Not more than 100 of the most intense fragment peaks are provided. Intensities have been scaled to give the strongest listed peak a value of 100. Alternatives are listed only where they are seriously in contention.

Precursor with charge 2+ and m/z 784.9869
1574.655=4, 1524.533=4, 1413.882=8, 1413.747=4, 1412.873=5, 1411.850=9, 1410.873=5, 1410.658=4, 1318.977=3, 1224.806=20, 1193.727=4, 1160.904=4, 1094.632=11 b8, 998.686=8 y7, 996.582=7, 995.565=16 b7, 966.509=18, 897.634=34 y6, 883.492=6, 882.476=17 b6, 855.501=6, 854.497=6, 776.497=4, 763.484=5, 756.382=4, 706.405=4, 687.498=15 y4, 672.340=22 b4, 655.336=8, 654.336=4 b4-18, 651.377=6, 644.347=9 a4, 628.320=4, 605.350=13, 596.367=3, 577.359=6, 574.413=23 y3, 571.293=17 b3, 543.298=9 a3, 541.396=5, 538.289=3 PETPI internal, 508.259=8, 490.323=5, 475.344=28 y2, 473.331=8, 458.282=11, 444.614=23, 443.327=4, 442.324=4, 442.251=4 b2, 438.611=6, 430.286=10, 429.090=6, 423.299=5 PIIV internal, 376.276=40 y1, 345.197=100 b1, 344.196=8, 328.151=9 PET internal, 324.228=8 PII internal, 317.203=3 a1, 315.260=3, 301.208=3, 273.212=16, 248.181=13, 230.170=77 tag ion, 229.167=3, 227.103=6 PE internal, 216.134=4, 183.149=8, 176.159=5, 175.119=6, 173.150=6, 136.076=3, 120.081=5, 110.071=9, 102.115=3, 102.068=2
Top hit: [TMT6plex]-DPETPIIVVK[TMT6plex], 0.99
Matched intensity: 57%
Bond coverage: 8 of 9
Species: Rattus norvegicus
Order not fixed by the main ion series: P5-I6

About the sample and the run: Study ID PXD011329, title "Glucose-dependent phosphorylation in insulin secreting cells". Organism of origin: Rattus norvegicus. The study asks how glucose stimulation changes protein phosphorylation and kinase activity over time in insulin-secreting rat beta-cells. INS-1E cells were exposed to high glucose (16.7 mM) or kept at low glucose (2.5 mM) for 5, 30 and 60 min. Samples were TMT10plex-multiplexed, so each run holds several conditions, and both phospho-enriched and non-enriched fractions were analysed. Experimental condition: strain: INS-1E; material: cell lysate; medium: Krebs-Ringer bicarbonate HEPES buffer; multiplexed conditions: high glucose 16.7 mM and low glucose 2.5 mM at 5, 30 and 60 min. Cleaved with trypsin. Spectra from LTQ Orbitrap Elite.